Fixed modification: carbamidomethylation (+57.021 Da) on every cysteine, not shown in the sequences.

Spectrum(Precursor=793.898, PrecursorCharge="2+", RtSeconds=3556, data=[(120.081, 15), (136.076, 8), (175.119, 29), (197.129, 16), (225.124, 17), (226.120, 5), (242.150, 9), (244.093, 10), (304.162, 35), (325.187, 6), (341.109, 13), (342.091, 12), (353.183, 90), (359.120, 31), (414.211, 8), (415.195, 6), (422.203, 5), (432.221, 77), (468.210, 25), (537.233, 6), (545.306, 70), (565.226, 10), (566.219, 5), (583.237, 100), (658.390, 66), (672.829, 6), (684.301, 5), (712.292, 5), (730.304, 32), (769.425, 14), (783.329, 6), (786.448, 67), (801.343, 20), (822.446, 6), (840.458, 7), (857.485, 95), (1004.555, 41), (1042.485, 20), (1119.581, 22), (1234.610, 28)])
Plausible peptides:
1) (-17.03)-QLQDDFAQLLQER (99%)
Monoisotopic mass: 1585.7736 Da
From protein: Leucine zipper putative tumor suppressor 2 (LZTS2, Q9BRK4)
Location: 403-415
Measured neutral mass: 1585.781 Da
Fragment matches: 175.12 y1, 304.16 y2, 432.22 y3, 545.31 y4, 658.39 y5, 786.45 y6, 857.49 y7, 1004.56 y8, 1119.58 y9, 1234.61 y10, 225.12 b2, 353.18 b3, 468.21 b4, 583.24 b5, 730.30 b6, 801.34 b7, 1042.49 b9, 414.21 y3-H2O, 415.20 y3-NH3, 769.43 y6-NH3, 840.46 y7-NH3, 672.83 y11-H2O^2+, 565.23 b5-H2O, 712.29 b6-H2O, 783.33 b7-H2O, 197.13 a2, 325.19 a3, 242.15 internal-LQ, 244.09 internal-QD, 359.12 internal-QDD, 120.08 F immonium

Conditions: The analysed material came from Homo sapiens. Protease: trypsin. Peptides were fragmented with HCD.